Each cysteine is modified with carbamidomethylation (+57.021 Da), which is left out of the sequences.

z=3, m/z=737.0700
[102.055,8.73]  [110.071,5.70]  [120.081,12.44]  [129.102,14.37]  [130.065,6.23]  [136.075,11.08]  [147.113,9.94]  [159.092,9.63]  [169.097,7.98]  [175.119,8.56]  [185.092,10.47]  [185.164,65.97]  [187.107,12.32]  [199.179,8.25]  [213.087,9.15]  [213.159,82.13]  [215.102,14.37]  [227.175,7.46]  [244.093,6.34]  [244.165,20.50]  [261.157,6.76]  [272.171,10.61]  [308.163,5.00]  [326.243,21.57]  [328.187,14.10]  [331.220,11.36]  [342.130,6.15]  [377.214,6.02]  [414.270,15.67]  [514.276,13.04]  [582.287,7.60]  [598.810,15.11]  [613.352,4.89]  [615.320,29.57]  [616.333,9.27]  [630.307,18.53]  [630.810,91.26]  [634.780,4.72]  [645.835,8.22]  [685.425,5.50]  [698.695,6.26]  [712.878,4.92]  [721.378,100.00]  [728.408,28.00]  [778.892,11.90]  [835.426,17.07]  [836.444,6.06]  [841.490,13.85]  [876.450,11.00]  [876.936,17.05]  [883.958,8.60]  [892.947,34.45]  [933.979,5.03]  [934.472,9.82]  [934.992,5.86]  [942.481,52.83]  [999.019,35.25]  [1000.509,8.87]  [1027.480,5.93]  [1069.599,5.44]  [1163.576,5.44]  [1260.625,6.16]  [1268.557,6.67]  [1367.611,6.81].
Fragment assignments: 175.119 y1 +R, 331.220 y2 +R, 721.378 y14^2, 778.892 y15^2 +D, 835.426 y16^2 +L, 892.947 y17^2 +D, 942.481 y18^2 +V, 999.019 y19^2 +I, 213.159 b2 +VL, 326.243 b3 +I, 185.164 a2, 187.107 internal VD-CO, 199.179 internal LI-CO, 215.102 internal VD, 227.175 internal LI, 328.187 internal IVD
Peptide call: VLIVDLDPQGNASTGLGIDRR - strong
Modifications: none
Monoisotopic mass: 2208.1862 Da
Share of listed intensity explained: 47%
Bonds covered: 8 of 20
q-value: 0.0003
Observed mass: 2208.188 Da
Order not fixed by the main ion series: V1-L2, P8-D19
Probable co-eluting peptide: DPETYEKFEEVILTHTTR (3+), giving 213.087 b2, 342.130 b3, 377.214 y3, 514.276 y4, 615.320 y5, 728.408 y6, 841.490 y7, 1069.599 y9

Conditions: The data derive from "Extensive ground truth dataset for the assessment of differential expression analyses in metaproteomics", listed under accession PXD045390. FASP (pure cultures, matrix 1) or S-Trap (matrices 2, 3) lysis and tryptic digestion, C18 desalting; peptides mixed at defined ratios; 1 µg on 75 cm C18 nanoLC, 140 min gradient, Orbitrap Exploris 480 DDA top15. Protease used: trypsin. The instrument was Orbitrap Exploris 480, and the fragmentation method was HCD.